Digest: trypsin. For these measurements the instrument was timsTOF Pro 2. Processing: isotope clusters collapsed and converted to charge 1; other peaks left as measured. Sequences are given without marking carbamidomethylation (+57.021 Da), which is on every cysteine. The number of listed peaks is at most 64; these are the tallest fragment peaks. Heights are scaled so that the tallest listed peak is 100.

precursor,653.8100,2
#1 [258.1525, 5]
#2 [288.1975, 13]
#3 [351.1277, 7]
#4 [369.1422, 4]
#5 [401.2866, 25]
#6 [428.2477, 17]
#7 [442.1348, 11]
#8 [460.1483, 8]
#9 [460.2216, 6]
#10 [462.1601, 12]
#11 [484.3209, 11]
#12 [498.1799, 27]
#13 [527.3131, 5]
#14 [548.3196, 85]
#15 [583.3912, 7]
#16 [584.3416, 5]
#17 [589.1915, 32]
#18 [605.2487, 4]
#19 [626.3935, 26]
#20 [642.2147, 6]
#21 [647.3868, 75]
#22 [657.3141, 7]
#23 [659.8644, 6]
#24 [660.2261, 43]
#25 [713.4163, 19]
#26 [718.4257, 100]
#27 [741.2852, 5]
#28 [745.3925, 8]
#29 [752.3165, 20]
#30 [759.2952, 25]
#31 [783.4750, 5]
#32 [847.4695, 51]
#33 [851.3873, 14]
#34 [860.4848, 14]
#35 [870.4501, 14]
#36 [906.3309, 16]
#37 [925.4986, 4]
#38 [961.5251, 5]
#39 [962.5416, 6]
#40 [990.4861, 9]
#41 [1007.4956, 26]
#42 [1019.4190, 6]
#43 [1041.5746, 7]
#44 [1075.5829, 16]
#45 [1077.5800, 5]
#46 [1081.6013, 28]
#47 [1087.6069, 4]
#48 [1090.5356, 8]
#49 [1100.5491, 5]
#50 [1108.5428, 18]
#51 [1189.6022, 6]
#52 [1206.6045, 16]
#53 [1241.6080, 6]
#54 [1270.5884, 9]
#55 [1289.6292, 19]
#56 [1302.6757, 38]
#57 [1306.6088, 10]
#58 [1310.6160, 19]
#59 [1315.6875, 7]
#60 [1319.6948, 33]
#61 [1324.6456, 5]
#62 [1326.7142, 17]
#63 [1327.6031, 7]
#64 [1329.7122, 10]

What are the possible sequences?
[Gln->pyro-Glu]-QSTCEAVM[Oxidation]ILR
Assignment confidence: almost certain

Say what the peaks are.
718.4257 y6; 548.3196 y4; 647.3868 y5; 847.4695 y7; 660.2261 b6; 589.1915 b5; 1007.4956 y8; 401.2866 y3; 759.2952 b7; 1108.5428 y9; 906.3309 b8; 288.1975 y2; 462.1601 int(TCEA); 442.1348 b4-H2O; 484.3209 y4-CH4SO; 1306.6088 parent; 1090.5356 y9-H2O; 460.1483 b4; 583.3912 y5-CH4SO; 642.2147 b6-H2O; 1019.4190 b9; 783.4750 y7-CH4SO; 741.2852 b7-H2O